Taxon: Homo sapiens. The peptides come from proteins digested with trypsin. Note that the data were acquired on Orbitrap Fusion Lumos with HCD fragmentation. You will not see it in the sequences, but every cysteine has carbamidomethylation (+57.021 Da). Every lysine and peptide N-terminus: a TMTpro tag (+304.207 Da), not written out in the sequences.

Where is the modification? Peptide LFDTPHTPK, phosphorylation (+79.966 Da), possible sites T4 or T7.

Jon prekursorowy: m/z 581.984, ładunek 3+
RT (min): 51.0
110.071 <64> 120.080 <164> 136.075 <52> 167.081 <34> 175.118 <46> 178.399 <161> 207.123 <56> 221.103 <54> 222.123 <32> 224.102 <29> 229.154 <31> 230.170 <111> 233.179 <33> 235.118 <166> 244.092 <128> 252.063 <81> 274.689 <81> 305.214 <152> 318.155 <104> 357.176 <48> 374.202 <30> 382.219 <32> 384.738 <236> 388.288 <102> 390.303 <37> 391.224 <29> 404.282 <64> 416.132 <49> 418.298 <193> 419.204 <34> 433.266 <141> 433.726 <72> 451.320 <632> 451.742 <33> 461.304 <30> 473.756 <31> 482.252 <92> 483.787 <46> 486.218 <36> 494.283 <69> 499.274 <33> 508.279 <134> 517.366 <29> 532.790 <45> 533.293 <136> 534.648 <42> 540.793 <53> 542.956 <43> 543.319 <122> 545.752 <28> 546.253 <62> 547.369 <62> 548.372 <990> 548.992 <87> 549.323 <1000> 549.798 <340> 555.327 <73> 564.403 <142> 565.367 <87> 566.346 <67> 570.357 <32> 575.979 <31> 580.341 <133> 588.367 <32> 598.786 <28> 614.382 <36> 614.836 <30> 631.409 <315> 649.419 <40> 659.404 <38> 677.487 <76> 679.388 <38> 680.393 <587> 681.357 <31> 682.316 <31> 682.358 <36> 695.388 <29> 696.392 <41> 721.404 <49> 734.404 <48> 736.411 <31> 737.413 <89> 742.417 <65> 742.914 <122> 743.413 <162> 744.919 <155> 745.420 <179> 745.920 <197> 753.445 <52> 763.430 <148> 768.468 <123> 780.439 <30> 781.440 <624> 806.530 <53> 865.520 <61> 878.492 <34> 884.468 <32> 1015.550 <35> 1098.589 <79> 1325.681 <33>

Placement on T7 fits y5++ at 482.252, b6++ at 508.279 and b4 at 781.440; placement on T4 does not. The residue carrying it is T7: LFDTPHT[+79.9663]PK.

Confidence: almost certain, 99%
Peak labels: 451.320 is y1, 548.372 is y2, 274.689 is y2++, 433.726 is y4++, 482.252 is y5++, 418.298 is b1, 565.367 is b2, 680.393 is b3, 781.440 is b4, 878.492 is b5, 1015.550 is b6, 508.279 is b6++, 598.786 is b7++, 631.409 is y3-H3PO4, 768.468 is y4-H3PO4, 384.738 is y4-H3PO4++, 865.520 is y5-H3PO4, 433.266 is y5-H3PO4++, 483.787 is y6-H3PO4++, 614.836 is y8-H3PO4++, 763.430 is b4-H2O, 499.274 is b6-H2O++, 1098.589 is b7-H3PO4, 549.798 is b7-H3PO4++, 390.303 is a1, 753.445 is a4, 549.323 is precursor-H3PO4+++, 575.979 is precursor-H2O+++, 207.123 is internal PH-CO, 235.118 is internal PH, 416.132 is internal PHT[+79.9663], 110.071 is imm. H, 120.080 is imm. F, 305.214 is whole tag